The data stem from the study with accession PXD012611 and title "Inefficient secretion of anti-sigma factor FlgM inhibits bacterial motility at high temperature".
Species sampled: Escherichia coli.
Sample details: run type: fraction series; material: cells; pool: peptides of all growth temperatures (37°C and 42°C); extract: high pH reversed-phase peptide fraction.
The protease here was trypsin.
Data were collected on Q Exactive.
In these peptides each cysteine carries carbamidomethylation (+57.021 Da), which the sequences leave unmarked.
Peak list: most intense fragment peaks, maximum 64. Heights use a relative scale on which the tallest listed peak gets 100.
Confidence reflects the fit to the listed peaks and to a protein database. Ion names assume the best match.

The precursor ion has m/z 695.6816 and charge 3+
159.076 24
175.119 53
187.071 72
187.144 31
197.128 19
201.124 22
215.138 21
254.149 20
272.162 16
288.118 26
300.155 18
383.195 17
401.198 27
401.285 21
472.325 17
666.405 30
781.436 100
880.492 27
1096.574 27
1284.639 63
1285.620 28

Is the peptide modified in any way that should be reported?
Yes, deamidation on N14.

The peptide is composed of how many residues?
Residues: 20.

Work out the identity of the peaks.
y7 at 781.436; b2 at 187.071; y12 at 1284.639; y1 at 175.119; internal IT-CO at 187.144; y6 at 666.405; b4 at 401.198; y8 at 880.492; y10 at 1096.574; internal TGE at 288.118; a2 at 159.076; y3 at 401.285; internal IT at 215.138; internal IT-H2O at 197.128; b3 at 300.155; b4-H2O at 383.195; y4 at 472.325; a3 at 272.162

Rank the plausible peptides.
ADITGETLGMSEVN[Deamidated]GHALIR, probability 99%

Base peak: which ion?
The ion at m/z 781.436 is y7, corresponding to the last 7 residues (NGHALIR), charge 1+.

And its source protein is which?
tRNA modification GTPase MnmE (mnmE, Q8XB41), residues 337 to 356.